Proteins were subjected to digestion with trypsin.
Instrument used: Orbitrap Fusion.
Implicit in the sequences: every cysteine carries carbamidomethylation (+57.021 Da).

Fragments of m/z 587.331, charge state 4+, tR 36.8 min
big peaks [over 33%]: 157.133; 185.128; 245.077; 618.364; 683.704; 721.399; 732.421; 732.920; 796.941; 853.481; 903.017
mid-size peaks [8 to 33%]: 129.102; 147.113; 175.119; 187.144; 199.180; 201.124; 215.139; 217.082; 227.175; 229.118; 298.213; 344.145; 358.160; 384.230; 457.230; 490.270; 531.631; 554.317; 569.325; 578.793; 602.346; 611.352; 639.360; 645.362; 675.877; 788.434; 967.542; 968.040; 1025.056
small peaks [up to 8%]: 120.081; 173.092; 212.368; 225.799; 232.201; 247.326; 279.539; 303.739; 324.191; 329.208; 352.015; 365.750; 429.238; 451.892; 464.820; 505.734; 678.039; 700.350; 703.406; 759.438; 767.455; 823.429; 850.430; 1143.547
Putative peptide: ALIDEVLELDKKPDRPPIER
Confidence: confident
Molecular formula: C104H176N28O33; Calculated mass: 2345.2955 Da; Intensity explained: 84%; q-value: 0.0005; Neutral mass: 2345.295 Da; Residues the ladder does not order: A1-L2, P16-E19
Fragment assignments: 157.133 = a2, 175.119 = y1, 185.128 = b2, 199.180 = int LI-CO, 201.124 = int ID-CO, 217.082 = int DE-CO, 227.175 = int LI, 229.118 = int ID, 245.077 = int DE, 298.213 = b3, 344.145 = int DEV, 358.160 = int IDE, 384.230 = y6++, 457.230 = int IDEV, 490.270 = y8++, 531.631 = y13+++, 554.317 = y9++, 569.325 = y14+++, 602.346 = y15+++, 611.352 = y5, 618.364 = y10++, 645.362 = y16+++, 675.877 = y11++, 683.704 = y17+++, 721.399 = y18+++, 732.421 = y12++, 732.920 = b13++, 767.455 = y6, 788.434 = y13-NH3++, 796.941 = y13++, 853.481 = y14++, 903.017 = y15++, 967.542 = y16++, 968.040 = y16++ iso1, 1025.056 = y17++